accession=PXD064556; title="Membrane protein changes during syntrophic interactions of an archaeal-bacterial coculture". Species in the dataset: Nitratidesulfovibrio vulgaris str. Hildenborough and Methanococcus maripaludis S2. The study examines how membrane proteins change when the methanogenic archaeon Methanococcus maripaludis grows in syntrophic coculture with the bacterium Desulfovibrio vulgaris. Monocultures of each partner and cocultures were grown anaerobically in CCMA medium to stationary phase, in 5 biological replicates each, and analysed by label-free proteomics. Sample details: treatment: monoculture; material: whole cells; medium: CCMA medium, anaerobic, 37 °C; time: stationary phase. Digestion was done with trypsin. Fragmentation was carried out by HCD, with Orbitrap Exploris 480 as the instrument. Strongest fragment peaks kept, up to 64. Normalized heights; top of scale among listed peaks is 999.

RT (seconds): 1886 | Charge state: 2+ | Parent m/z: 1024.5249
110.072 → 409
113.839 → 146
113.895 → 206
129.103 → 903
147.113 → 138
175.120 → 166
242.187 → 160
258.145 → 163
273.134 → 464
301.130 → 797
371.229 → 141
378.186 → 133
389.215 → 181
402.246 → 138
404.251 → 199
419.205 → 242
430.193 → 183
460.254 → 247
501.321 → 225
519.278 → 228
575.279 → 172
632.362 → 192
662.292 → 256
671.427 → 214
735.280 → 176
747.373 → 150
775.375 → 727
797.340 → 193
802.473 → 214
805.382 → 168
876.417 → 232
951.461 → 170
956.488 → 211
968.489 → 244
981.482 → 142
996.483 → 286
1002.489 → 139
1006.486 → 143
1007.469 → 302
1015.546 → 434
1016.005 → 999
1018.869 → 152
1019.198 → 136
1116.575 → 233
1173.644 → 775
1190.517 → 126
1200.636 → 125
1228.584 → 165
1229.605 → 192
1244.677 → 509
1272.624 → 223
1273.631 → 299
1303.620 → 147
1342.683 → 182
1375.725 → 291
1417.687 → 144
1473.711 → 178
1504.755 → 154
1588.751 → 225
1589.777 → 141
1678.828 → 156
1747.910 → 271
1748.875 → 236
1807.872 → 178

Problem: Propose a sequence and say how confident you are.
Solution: HYFGDDLNEVLIIDKEK
Match confidence: 99%
Other candidates: none in contention

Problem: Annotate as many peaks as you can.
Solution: {"110.072": "H immonium", "129.103": "y1-18", "147.113": "y1", "258.145": "y2-18", "273.134": "a2", "301.130": "b2", "404.251": "y3", "430.193": "b3-18", "519.278": "y4", "632.362": "y5", "735.280": "b6", "951.461": "b16^2", "1016.005": "precursor-17^2", "1190.517": "b10", "1747.910": "y15"}
Probably mixed in: RFDNEIPENILMDANQK, 2+, precursor 1024.00. Ions: y3 389.215, b3 419.205, y4 460.254, y5 575.279, b5 662.292, b6 775.375, y11 1272.624